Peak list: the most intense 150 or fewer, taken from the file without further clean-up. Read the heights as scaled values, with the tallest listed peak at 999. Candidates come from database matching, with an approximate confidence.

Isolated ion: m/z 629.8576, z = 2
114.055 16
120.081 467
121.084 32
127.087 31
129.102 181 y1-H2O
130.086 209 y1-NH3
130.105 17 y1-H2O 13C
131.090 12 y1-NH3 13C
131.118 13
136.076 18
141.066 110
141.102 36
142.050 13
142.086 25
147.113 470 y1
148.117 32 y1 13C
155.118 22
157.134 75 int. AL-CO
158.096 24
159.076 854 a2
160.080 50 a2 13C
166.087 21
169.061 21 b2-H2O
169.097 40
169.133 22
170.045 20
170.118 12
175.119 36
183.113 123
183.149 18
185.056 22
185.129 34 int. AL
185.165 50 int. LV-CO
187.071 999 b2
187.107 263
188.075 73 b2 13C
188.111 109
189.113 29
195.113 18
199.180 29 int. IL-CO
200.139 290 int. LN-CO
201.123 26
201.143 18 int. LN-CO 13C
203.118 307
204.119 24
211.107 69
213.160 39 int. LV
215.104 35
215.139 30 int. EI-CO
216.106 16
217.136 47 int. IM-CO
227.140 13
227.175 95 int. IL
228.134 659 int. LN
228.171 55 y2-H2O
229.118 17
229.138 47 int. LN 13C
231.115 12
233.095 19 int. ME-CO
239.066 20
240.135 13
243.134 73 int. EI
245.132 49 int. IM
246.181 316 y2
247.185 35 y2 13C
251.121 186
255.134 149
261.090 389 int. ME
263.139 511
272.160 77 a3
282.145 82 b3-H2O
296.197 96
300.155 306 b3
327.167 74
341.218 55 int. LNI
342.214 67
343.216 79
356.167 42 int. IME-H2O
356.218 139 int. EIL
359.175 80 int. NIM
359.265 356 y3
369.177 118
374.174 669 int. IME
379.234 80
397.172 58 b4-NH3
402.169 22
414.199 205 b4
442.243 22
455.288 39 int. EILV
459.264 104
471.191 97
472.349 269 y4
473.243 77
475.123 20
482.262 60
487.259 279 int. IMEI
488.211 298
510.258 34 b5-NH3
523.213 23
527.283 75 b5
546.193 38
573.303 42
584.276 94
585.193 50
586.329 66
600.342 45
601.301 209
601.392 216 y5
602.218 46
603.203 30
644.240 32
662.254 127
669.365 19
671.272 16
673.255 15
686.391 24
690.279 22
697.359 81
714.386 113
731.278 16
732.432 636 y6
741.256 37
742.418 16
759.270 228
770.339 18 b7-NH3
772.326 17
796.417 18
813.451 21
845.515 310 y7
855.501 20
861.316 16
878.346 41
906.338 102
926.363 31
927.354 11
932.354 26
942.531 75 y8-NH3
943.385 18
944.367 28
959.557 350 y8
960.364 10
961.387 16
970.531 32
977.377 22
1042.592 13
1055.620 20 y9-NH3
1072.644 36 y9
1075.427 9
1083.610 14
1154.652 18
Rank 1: DALNIMEILVK, probability 0.99
Formula: C56H99N13O17S | Monoisotopic mass: 1257.7003 Da | Precursor error: +0.3 ppm | Explained intensity: 62% | Cleavages seen: 9 of 10 | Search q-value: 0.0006

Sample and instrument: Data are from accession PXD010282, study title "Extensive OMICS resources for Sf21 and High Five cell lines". Species in the dataset: Spodoptera frugiperda and Trichoplusia ni. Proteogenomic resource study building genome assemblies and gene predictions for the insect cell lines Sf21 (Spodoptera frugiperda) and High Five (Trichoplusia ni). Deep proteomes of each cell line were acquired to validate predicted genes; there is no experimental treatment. Sample details: strain: Sf21; material: cells; extract: tryptic peptides, high pH reversed-phase prefractionated; method: MaxQuant Andromeda peak list, HCD FTMS. Digestion of the proteins employed trypsin. These are deconvoluted peaks, so an ion of higher charge, the precursor included, can appear at its 1+ m/z.